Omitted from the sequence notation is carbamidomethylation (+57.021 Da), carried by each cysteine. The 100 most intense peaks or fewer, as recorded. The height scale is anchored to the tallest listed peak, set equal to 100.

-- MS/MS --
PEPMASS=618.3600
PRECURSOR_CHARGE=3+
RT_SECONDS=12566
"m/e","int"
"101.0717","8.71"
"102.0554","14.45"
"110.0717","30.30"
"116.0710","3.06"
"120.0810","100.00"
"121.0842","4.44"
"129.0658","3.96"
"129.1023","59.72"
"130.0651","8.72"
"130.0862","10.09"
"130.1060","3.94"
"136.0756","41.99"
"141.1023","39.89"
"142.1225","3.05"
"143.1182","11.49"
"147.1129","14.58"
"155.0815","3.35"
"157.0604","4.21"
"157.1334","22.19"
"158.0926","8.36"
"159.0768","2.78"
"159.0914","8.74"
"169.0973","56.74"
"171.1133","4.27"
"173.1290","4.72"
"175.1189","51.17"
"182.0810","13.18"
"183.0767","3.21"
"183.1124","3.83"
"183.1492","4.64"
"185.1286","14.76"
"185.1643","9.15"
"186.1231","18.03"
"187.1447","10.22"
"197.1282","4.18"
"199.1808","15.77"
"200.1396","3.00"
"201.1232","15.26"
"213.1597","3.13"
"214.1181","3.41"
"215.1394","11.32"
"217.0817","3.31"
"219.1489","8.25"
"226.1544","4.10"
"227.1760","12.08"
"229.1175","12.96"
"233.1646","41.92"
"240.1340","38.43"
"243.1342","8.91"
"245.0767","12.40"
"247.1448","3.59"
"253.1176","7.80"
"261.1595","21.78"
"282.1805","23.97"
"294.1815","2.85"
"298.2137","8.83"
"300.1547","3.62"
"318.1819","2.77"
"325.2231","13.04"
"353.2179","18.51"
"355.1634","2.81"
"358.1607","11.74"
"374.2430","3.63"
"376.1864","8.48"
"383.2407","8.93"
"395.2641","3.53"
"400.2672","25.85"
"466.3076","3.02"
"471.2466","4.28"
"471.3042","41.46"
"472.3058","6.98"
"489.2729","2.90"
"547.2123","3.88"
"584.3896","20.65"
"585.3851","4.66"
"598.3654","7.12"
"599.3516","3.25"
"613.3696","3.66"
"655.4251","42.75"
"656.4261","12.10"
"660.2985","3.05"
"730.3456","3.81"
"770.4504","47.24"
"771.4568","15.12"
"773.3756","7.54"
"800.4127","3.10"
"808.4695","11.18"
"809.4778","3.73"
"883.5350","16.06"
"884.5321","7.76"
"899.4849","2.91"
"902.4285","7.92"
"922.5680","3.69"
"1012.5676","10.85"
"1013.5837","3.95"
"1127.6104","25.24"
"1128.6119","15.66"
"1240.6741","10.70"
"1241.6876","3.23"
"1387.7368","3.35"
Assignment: APAIIFIDELDAIAPKR, probability 90%
PTMs: none | Chemical formula: C86H141N21O24 | Precursor error: +6.6 ppm | Explained intensity: 69% | Backbone bonds with an ion: 14 of 16 | Protein match: Transitional endoplasmic reticulum ATPase (VCP, P55072) | Taxon: Homo sapiens
Peak labels:
  120.0810 F immonium
  169.0973 b2
  175.1189 y1
  770.4504 y7
  655.4251 y6
  233.1646 internal IF-CO
  471.3042 y4
  141.1023 a2
  240.1340 b3
  400.2672 y3
  1127.6104 y10
  282.1805 internal PAI
  157.1334 internal AI-CO
  261.1595 internal IF
  584.3896 y5
  353.2179 b4
  883.5350 y8
  199.1808 internal II-CO
  1128.6119 y10 M+1
  201.1232 internal ID-CO
  771.4568 y7 M+1
  185.1286 internal AI
  102.0554 E immonium
  325.2231 a4
  229.1175 internal ID
  245.0767 internal DE
  656.4261 y6 M+1
  227.1760 internal II
  358.1607 internal IDE
  215.1394 internal EL-CO
  1012.5676 y9
  383.2407 y3-NH3
  243.1342 internal EL
  298.2137 internal AII
  376.1864 internal FID
  158.0926 y1-NH3
  884.5321 y8 M+1
  472.3058 y4 M+1
  121.0842 F immonium M+1
  471.2466 internal IDEL
  226.1544 internal PK
  613.3696 b6
  374.2430 internal IIF
  300.1547 internal LDA
  395.2641 internal PAII
  217.0817 internal DE-CO
  466.3076 b5
  489.2729 internal IFID

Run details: The analysed material came from Homo sapiens. Conditions of this sample: material: primary fibroblasts; treatment: interleukin 1-beta; extract: cytoplasmic fraction; method: Q Exactive, data-dependent, label-free. How were the ions fragmented? By HCD.